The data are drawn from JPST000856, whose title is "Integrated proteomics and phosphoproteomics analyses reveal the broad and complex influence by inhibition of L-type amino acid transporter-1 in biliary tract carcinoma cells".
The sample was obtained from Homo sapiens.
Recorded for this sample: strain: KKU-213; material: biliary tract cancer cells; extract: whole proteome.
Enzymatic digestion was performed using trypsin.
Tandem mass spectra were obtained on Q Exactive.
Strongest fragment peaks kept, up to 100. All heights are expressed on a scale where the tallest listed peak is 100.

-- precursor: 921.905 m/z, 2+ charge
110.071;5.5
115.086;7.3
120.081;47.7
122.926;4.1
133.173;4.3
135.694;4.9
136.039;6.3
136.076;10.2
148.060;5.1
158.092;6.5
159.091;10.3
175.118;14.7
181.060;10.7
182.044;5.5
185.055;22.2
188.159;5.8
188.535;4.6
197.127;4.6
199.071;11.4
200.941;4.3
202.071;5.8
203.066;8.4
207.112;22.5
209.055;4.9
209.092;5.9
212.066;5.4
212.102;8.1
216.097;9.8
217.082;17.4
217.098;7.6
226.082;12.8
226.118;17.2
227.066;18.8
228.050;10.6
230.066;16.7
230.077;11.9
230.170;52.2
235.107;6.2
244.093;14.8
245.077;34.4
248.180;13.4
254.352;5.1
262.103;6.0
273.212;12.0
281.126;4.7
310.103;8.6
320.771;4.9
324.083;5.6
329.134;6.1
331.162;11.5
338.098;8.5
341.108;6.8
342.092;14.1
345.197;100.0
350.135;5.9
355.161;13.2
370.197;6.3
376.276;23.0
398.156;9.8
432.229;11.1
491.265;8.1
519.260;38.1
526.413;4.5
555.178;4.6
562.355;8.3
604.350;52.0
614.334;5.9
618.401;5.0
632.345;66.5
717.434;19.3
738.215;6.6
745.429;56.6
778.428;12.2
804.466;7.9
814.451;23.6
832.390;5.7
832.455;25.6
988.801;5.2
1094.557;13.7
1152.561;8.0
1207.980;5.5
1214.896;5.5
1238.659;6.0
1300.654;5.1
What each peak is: y1 148.060, y2 262.103, b1 345.197, b2 432.229, b3 519.260, b4 632.345, b5 745.429, b6 832.455, b8 1094.557, y2-18 244.093, y2-17 245.077, b4-18 614.334, b6-18 814.451, a3 491.265, a4 604.350, a5 717.434, a6 804.466, int SFD 350.135, immonium F 120.081, cleaved tag 230.170
Sequences that fit:
* (tmt)-N(deam)SSLLSFDNEDENE, secure
Modifications: a TMT 6/10/11-plex tag on the N-terminus and deamidation on N1
Chemical formula: C73[13C]4H116N17[15N]O34
Monoisotopic mass: 1841.8006 Da
Bonds covered: 9 of 13
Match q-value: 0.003
From protein: Uncharacterized protein KIAA1143 (KIAA1143, Q96AT1)
Protein positions: 141-154
Species: Homo sapiens
Observed mass: 1841.795 Da
Residues the ladder does not order: F7-D8, N9-E12